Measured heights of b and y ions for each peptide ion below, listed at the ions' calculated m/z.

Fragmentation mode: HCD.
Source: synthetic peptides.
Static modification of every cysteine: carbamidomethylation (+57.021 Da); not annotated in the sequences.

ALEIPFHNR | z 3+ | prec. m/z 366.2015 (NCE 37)
175.119 -> 388 = y(1)
185.128 -> 135 = b(2)
213.614 -> 220 = y(3)^2
287.148 -> 121 = y(4)^2
289.162 -> 220 = y(2)
314.171 -> 16 = b(3)
335.675 -> 224 = y(5)^2
426.221 -> 814 = y(3)
573.289 -> 851 = y(4)
670.342 -> 1000 = y(5)
783.426 -> 36 = y(6)

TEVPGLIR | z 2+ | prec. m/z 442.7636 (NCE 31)
175.119 -> 80 = y(1)
231.098 -> 741 = b(2)
278.184 -> 222 = y(5)^2
288.203 -> 12 = y(2)
327.719 -> 40 = y(6)^2
330.166 -> 68 = b(3)
458.309 -> 60 = y(4)
555.361 -> 1000 = y(5)
654.430 -> 231 = y(6)
783.472 -> 22 = y(7)

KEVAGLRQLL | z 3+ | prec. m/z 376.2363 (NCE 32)
132.102 -> 1000 = y(1)
245.186 -> 109 = y(2)
258.145 -> 109 = b(2)
357.213 -> 241 = b(3)
377.732 -> 319 = b(7)^2
428.250 -> 181 = b(4)
441.761 -> 329 = b(8)^2
485.272 -> 106 = b(5)
498.303 -> 193 = b(9)^2
529.346 -> 146 = y(4)
699.451 -> 45 = y(6)
882.516 -> 73 = b(8)

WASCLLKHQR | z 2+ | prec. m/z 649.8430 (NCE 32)
175.119 -> 362 = y(1)
258.124 -> 406 = b(2)
303.178 -> 379 = y(2)
345.156 -> 121 = b(3)
397.753 -> 40 = y(6)^2
440.236 -> 866 = y(3)
477.769 -> 178 = y(7)^2
505.186 -> 45 = b(4)
521.285 -> 1000 = y(8)^2
556.803 -> 706 = y(9)^2
568.331 -> 590 = y(4)
681.415 -> 565 = y(5)
731.354 -> 56 = b(6)
794.500 -> 350 = y(6)
859.449 -> 35 = b(7)
954.530 -> 266 = y(7)
1041.562 -> 857 = y(8)
1112.599 -> 323 = y(9)
1124.567 -> 93 = b(9)

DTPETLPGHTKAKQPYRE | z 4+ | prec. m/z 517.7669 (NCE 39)
148.060 -> 56 = y(1)
217.082 -> 232 = b(2)
282.642 -> 161 = y(4)^2
304.162 -> 66 = y(2)
410.719 -> 13 = y(6)^2
419.895 -> 54 = y(10)^3
438.902 -> 14 = y(11)^3
446.238 -> 11 = y(7)^2
459.577 -> 22 = b(13)^3
467.225 -> 92 = y(3)
471.253 -> 273 = y(12)^3
502.263 -> 14 = b(14)^3
508.948 -> 23 = y(13)^3
510.285 -> 46 = y(8)^2
542.630 -> 11 = y(14)^3
560.809 -> 133 = y(9)^2
564.278 -> 981 = y(4)
585.644 -> 18 = y(15)^3
617.995 -> 41 = y(16)^3
629.339 -> 137 = y(10)^2
657.849 -> 150 = y(11)^2
688.862 -> 38 = b(13)^2
692.336 -> 160 = y(5)
706.376 -> 1000 = y(12)^2
762.918 -> 76 = y(13)^2
813.442 -> 117 = y(14)^2
820.431 -> 121 = y(6)
877.963 -> 71 = y(15)^2
891.468 -> 201 = y(7)
1019.563 -> 100 = y(8)
1120.611 -> 98 = y(9)
1257.670 -> 10 = y(10)
1314.691 -> 10 = y(11)
1411.744 -> 13 = y(12)

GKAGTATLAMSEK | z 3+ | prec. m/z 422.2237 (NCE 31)
147.113 -> 268 = y(1)
186.124 -> 115 = b(2)
257.161 -> 56 = b(3)
276.155 -> 137 = y(2)
283.136 -> 97 = y(5)^2
294.161 -> 11 = b(7)^2
314.182 -> 11 = b(4)
339.678 -> 13 = y(6)^2
363.187 -> 542 = y(3)
390.202 -> 14 = y(7)^2
415.230 -> 70 = b(5)
486.267 -> 182 = b(6)
494.228 -> 543 = y(4)
540.274 -> 34 = y(11)^2
565.265 -> 1000 = y(5)
587.315 -> 255 = b(7)
678.349 -> 311 = y(6)
700.399 -> 69 = b(8)
771.436 -> 13 = b(9)
779.397 -> 57 = y(7)

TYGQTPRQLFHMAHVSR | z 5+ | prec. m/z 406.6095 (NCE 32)
175.119 -> 409 = y(1)
249.643 -> 263 = y(4)^2
262.151 -> 323 = y(2)
265.118 -> 69 = b(2)
285.161 -> 48 = y(5)^2
322.140 -> 44 = b(3)
350.682 -> 155 = y(6)^2
361.219 -> 427 = y(3)
409.213 -> 36 = y(10)^3
419.211 -> 389 = y(7)^2
492.745 -> 125 = y(8)^2
493.598 -> 445 = y(12)^3
498.278 -> 645 = y(4)
527.281 -> 338 = y(13)^3
569.315 -> 1000 = y(5)
569.967 -> 45 = y(14)^3
588.974 -> 323 = y(15)^3
596.809 -> 38 = b(10)^2
700.356 -> 817 = y(6)
739.893 -> 98 = y(12)^2
837.415 -> 204 = y(7)
854.447 -> 142 = y(14)^2